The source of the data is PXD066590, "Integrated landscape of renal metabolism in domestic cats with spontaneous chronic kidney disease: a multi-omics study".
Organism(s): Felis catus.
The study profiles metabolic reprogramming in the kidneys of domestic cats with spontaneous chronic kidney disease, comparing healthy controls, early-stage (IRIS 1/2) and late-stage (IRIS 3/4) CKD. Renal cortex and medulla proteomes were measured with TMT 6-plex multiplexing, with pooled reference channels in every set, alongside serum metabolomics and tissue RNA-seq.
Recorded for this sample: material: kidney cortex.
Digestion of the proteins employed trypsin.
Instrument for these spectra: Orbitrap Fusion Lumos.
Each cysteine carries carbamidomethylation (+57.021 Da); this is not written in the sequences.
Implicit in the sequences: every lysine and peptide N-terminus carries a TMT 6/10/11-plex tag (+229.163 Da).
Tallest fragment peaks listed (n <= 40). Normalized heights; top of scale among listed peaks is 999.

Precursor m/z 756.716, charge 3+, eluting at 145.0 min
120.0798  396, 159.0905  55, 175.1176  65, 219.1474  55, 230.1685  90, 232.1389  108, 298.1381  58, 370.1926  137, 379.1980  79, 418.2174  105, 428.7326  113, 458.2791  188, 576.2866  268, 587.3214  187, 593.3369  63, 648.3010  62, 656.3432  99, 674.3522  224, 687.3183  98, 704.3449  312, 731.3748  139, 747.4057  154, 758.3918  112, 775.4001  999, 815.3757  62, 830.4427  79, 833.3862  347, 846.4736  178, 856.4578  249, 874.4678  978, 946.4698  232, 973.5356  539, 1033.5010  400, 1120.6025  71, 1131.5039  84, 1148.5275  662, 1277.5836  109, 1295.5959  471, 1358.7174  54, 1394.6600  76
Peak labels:
175.1176	y1
232.1389	y2
418.2174	y3
576.2866	y5
704.3449	y6
833.3862	y7
946.4698	y8
1033.5010	y9
1148.5275	y10
1295.5959	y11
648.3010	y11^2
1394.6600	y12
458.2791	b2
587.3214	b3
674.3522	b4
775.4001	b5
874.4678	b6
973.5356	b7
1120.6025	b8
687.3183	y6-NH3
815.3757	y7-H2O
1131.5039	y10-NH3
1277.5836	y11-H2O
656.3432	b4-H2O
856.4578	b6-H2O
747.4057	a5
846.4736	a6
120.0798	Imm-F
159.0905	Imm-W
230.1685	cleaved tag
Best hit: LDESTVVFN[Deamidated]SLEQGTWGR
Match probability: 99%
PTMs: deamidation on N9
Monoisotopic mass: 2267.1273 Da
Share of listed intensity explained: 90%
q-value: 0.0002
Stretches of unproven order: L1-D2, G14-T15